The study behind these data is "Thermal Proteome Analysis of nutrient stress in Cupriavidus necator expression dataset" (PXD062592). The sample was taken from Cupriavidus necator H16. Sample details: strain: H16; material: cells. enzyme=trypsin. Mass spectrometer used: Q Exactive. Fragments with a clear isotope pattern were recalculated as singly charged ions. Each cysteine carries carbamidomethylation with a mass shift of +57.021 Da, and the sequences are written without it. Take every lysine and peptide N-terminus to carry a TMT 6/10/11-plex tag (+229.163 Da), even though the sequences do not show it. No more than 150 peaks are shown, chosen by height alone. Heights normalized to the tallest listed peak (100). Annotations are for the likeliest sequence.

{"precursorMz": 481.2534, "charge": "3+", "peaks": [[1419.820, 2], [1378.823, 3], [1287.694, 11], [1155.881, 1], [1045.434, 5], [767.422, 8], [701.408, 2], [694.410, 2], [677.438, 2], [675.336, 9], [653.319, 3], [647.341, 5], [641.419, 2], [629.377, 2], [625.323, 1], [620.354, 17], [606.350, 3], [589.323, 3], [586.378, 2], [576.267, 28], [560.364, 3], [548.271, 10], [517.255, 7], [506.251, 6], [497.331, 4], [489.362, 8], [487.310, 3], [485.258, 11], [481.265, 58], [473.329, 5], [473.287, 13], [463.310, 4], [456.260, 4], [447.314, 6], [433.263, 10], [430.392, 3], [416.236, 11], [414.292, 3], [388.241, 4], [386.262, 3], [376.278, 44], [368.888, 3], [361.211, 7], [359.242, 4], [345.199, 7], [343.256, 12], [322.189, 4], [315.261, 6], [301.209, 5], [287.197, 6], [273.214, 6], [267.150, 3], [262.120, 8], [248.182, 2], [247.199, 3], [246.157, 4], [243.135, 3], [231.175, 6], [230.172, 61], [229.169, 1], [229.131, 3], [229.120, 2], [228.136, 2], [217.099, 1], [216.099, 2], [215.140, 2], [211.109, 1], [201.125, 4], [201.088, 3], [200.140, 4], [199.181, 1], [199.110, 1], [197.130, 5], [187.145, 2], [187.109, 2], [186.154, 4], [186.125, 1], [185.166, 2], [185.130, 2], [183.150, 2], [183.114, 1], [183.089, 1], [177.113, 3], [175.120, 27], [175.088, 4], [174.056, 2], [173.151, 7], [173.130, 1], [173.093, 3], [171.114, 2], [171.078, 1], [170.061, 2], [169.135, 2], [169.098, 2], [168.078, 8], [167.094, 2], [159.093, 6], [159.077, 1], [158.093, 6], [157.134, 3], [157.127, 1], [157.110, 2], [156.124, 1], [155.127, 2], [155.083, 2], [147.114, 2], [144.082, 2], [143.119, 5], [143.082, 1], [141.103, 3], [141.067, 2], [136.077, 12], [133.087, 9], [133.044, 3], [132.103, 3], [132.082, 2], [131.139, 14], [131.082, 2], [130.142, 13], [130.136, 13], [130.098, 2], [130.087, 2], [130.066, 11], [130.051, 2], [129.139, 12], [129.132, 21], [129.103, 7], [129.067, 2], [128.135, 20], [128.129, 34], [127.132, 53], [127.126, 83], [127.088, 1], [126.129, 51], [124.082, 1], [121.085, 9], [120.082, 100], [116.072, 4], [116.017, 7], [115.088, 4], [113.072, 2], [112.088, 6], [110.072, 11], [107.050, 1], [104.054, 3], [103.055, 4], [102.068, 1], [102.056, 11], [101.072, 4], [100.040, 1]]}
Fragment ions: 175.12: y1, 246.16: y2, 359.24: y3, 473.29: y4, 620.35: y5, 767.42: y6, 345.20: b1, 416.24: b2, 576.27: b3, 675.34: b4, 157.11: y1-18, 158.09: y1-17, 229.13: y2-17, 456.26: y4-17, 388.24: a2, 548.27: a3, 647.34: a4, 112.09: immonium R-17, 120.08: immonium F, 133.04: immonium C(cam), 230.17: intact tag, 126.13: tag reporter, 127.13: tag reporter, 127.13: tag reporter, 128.13: tag reporter, 128.14: tag reporter, 129.13: tag reporter, 129.14: tag reporter, 130.14: tag reporter, 130.14: tag reporter, 131.14: tag reporter, 121.09: immonium F+i, 231.18: intact tag+i
Peptide: DACVFFNIAR (very strong)
Mods: only the fixed ones
Monoisotopic mass: 1440.7387 Da
Error: -0.2 ppm
Share of listed intensity explained: 56%
Cleavages seen: 9 of 9
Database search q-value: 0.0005
Organism: Cupriavidus necator
Neutral mass: 1440.738 Da
Order not fixed by the main ion series: none